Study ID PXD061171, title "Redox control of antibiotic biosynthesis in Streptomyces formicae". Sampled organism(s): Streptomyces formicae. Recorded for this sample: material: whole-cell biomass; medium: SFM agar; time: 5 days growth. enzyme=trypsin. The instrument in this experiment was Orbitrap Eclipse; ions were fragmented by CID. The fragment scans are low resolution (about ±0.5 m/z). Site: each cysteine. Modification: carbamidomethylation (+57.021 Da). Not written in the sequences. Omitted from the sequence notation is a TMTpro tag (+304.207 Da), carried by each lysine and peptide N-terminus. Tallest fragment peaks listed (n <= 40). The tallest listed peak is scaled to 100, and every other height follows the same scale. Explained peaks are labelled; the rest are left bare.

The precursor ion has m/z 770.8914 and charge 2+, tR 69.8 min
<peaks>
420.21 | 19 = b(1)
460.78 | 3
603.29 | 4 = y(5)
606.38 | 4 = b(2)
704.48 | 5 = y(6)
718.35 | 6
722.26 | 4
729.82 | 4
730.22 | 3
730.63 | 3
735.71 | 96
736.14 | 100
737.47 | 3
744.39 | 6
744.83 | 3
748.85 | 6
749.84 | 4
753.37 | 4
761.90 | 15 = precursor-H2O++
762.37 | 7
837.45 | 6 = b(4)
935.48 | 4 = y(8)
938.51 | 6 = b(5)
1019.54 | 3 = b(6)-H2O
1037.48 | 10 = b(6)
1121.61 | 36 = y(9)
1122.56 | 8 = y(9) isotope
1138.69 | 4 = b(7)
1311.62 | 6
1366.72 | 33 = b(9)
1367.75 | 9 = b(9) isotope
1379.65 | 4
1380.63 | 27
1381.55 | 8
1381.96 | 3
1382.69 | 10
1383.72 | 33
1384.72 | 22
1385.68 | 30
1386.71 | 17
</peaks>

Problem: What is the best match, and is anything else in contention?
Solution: DWCATVTLDR (almost certain)